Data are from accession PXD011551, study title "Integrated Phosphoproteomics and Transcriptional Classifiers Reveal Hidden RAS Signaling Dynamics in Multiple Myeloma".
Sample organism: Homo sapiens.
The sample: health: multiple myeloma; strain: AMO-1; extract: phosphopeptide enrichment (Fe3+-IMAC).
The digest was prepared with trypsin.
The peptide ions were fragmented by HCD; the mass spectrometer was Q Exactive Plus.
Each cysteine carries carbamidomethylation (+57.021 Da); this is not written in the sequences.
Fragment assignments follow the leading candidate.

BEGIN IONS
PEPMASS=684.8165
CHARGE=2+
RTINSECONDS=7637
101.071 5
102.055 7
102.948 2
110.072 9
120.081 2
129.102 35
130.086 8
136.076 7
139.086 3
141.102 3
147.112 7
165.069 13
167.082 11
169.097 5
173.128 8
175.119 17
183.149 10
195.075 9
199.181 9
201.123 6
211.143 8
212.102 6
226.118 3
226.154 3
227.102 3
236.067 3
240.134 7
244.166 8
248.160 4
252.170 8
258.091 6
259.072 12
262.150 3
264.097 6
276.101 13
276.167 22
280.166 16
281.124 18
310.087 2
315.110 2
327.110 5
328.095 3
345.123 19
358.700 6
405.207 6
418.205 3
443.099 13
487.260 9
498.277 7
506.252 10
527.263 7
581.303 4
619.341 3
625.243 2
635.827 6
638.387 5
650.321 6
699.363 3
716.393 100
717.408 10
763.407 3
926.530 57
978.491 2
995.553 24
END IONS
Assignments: 175.119 y1; 276.167 y2; 405.207 y3; 506.252 y4; 619.341 y5; 716.393 y6; 358.700 y6^2; 926.530 y8; 276.101 b2; 443.099 b3; 699.363 y6-NH3; 995.553 y9-H3PO4; 498.277 y9-H3PO4^2; 212.102 b2-CH4SO; 258.091 b2-H2O; 259.072 b2-NH3; 345.123 b3-H3PO4; 635.827 prec-H3PO4^2; 183.149 int PI-CO; 211.143 int PI; 101.071 Q immonium; 102.055 E immonium
Sequence: M[+15.9949]QS[+79.9663]PIPLTETR
Assignment confidence: near certain
Modifications: oxidation on M1 and phosphorylation on S3
Formula: C54H94N15O22PS
Precursor error: +2.1 ppm
Source protein: Cytoplasmic tRNA 2-thiolation protein 2 (CTU2, Q2VPK5)
Location: 417-427
Taxon: Homo sapiens
Precursor neutral mass: 1367.618 Da
Stretches of unproven order: M1-Q2, P4-I5